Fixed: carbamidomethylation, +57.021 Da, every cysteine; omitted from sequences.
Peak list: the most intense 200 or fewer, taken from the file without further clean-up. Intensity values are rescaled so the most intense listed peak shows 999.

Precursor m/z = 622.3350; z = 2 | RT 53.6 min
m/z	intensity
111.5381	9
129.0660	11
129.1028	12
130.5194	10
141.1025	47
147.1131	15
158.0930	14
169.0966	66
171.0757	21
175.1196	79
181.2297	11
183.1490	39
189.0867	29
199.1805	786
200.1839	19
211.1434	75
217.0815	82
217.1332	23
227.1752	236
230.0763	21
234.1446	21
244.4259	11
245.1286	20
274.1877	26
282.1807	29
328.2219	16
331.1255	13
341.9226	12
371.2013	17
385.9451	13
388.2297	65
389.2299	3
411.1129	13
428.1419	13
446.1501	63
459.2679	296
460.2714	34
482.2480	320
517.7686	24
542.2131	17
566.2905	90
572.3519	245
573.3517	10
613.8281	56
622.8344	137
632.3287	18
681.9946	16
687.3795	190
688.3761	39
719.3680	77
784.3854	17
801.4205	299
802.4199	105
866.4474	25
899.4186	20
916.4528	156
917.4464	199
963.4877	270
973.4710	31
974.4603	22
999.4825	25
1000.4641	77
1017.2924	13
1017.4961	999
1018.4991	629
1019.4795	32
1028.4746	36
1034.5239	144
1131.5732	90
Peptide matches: {"LITDNDIANVR": "99%"}
Formula: C52H90N16O19
Calculated mass: 1242.6568 Da
Cleavages seen: 9 of 10
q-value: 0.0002
Measured neutral mass: 1242.655 Da
Order taken from the database: none
Assignments: 158.09 is y_1-NH3; 175.12 is y_1; 189.09 is internal TD-CO; 199.18 is a_2; 200.18 is a_2 M+1; 217.08 is internal TD; 227.18 is b_2; 230.08 is internal DN; 274.19 is y_2; 328.22 is b_3; 331.13 is internal TDN; 371.20 is y_3-NH3; 388.23 is y_3; 389.23 is y_3 M+1; 446.15 is internal TDND; 459.27 is y_4; 460.27 is y_4 M+1; 572.35 is y_5; 573.35 is y_5 M+1; 613.83 is precursor-NH3^2; 687.38 is y_6; 801.42 is y_7; 802.42 is y_7 M+1; 899.42 is y_8-NH3; 916.45 is y_8; 999.48 is y_9-H2O; 1000.46 is y_9-NH3; 1017.50 is y_9; 1018.50 is y_9 M+1
Probably co-isolated: IPAPFSGQNVSK, charge 2, m/z 622.83; its peaks: 147.11 is y_1; 211.14 is b_2; 234.14 is y_2; 282.18 is b_3; 719.37 is y_7; 963.49 is y_9; 1034.52 is y_10; 1131.57 is y_11

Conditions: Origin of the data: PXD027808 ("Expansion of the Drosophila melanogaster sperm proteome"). The sample under study is from Drosophila melanogaster. Sample details: strain: w1118; material: sperm from seminal vesicles; time: 7 days old; medium: cornmeal medium. The enzyme used for digestion was trypsin. Acquisition instrument: Q Exactive.